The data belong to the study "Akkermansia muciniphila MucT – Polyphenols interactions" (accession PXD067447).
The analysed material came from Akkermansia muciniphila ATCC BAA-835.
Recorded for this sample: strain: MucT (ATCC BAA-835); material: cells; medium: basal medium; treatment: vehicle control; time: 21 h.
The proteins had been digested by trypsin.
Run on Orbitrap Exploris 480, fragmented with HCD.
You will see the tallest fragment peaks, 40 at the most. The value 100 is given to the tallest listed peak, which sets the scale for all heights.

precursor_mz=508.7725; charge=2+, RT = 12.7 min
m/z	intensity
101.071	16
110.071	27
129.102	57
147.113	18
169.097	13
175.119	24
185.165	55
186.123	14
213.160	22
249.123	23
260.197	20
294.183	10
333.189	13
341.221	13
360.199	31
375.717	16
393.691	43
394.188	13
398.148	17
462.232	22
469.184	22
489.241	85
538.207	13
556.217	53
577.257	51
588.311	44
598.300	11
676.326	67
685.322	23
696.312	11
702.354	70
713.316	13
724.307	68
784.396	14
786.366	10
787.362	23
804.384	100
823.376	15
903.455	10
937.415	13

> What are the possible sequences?
1) LVQVDEASR 0.99

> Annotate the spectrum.
175.119  y1
333.189  y3
462.232  y4
577.257  y5
676.326  y6
804.384  y7
903.455  y8
213.160  b2
341.221  b3
786.366  y7-H2O
787.362  y7-NH3
393.691  y7-H2O(2+)
185.165  a2
101.071  imm(Q)

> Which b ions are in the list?
b2 and b3.

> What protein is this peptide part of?
Small ribosomal subunit protein uS9 (rpsI, B2URH5), residues 88 to 96.

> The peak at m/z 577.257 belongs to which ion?
Peak m/z 577.257 -> y5: the last 5 residues (DEASR), charge 1+.

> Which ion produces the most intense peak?
The ion at m/z 804.384 is y7, corresponding to the last 7 residues (QVDEASR), charge 1+.